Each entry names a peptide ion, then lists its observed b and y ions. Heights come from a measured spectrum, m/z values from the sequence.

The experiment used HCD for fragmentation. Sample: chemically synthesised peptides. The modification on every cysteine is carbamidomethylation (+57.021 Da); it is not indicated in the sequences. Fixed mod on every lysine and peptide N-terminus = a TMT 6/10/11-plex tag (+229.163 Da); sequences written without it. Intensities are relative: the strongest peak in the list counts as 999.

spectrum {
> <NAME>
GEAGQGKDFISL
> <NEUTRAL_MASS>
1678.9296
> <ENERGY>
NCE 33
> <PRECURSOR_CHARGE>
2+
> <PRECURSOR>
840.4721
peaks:
mass=219.1339, height=10 y2
mass=287.1917, height=30 b1
mass=416.2343, height=130 b2
mass=487.2714, height=70 b3
mass=543.8190, height=80 b7 2+
mass=544.2928, height=50 b4
mass=601.3325, height=999 b8 2+
mass=672.3514, height=70 b5
mass=674.8667, height=500 b9 2+
mass=729.3729, height=20 b6
mass=731.4088, height=739 b10 2+
mass=774.9247, height=270 b11 2+
mass=951.5712, height=20 y6
mass=1008.5927, height=50 y7
mass=1193.6727, height=40 y9
mass=1201.6577, height=10 b8
mass=1264.7098, height=40 y10
}

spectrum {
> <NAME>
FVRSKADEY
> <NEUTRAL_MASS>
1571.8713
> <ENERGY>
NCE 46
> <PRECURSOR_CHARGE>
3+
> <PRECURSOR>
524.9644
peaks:
mass=182.0812, height=380 y1
mass=316.7077, height=220 b3 2+
mass=377.2386, height=999 b1
mass=476.3070, height=579 b2
mass=719.4402, height=440 b4
mass=941.4777, height=100 y6
mass=1097.5789, height=240 y7
}

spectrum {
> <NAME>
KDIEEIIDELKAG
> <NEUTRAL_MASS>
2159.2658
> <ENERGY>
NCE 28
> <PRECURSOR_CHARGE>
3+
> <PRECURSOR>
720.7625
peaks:
mass=351.7312, height=622 b2 2+
mass=408.2732, height=164 b3 2+
mass=472.7945, height=246 b4 2+
mass=504.3343, height=393 y3
mass=537.3158, height=492 b5 2+
mass=593.8578, height=999 b6 2+
mass=617.4184, height=262 y4
mass=650.3998, height=950 b7 2+
mass=702.4550, height=82 b2
mass=707.9133, height=868 b8 2+
mass=746.4610, height=360 y5
mass=772.4346, height=573 b9 2+
mass=828.9766, height=311 b10 2+
mass=861.4879, height=492 y6
mass=974.5720, height=295 y7
mass=1073.6243, height=33 b5
mass=1087.6560, height=82 y8
mass=1186.7084, height=33 b6
mass=1216.6986, height=49 y9
mass=1345.7412, height=33 y10
mass=1458.8253, height=66 y11
}